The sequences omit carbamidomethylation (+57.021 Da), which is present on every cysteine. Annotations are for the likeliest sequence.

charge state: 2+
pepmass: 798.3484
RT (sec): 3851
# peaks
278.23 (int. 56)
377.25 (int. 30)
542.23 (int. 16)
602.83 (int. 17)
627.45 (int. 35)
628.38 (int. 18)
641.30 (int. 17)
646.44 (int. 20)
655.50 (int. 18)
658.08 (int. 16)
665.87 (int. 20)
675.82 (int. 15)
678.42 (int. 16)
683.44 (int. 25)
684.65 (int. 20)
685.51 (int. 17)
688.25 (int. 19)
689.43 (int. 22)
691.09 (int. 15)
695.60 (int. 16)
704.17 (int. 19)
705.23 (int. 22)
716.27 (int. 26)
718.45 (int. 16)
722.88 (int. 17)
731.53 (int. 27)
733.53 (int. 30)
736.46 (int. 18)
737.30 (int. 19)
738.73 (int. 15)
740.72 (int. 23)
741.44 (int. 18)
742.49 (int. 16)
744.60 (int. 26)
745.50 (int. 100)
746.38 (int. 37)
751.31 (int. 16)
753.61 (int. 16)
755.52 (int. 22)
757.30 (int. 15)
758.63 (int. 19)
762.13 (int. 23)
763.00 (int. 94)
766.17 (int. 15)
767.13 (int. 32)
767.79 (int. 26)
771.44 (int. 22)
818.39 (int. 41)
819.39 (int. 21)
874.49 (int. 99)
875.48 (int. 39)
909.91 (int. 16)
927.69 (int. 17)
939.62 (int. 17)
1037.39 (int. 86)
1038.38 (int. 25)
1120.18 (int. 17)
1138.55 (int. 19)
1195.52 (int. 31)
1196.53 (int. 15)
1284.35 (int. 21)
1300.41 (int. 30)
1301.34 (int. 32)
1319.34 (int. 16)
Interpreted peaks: 278.23 y2, 377.25 y3, 627.45 y5, 874.49 y7, 1037.39 y8, 1138.55 y9, 1195.52 y10, 655.50 y11++, 542.23 b6-NH3, 704.17 b7-H2O, 705.23 b7-NH3, 1300.41 b12-H2O, 628.38 y5 iso1, 875.48 y7 iso1, 1196.53 y10 iso1
Proposed peptide: DNGNGTYSCSYVPR[Label:13C(6)] 0.99
Mods: a heavy SILAC label on R14; Elemental formula: C59[13C]6H96N20O25S; Calculated monoisotopic mass: 1594.6777 Da; Explained intensity: 31%; Backbone bonds with an ion: 8 of 13; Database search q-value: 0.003; Taxon: Homo sapiens; Measured neutral mass: 1594.682 Da; Order taken from the database: D1-G3, S8-C9, S10-Y11, P13-R14

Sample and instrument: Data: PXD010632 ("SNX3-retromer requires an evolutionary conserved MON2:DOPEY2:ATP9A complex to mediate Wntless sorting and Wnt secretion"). The material is from Homo sapiens. Sample conditions: strain: RPE-1; material: cell lysate; extract: GFP nanotrap immunoprecipitation; silac channels: GFP (light), GFP-SNX3 (medium), GFP-SNX12 (heavy). Proteolysis was carried out with trypsin. Fragmentation was carried out by CID, with LTQ Orbitrap Velos as the instrument. Expect fragment mass errors of up to 0.5 m/z.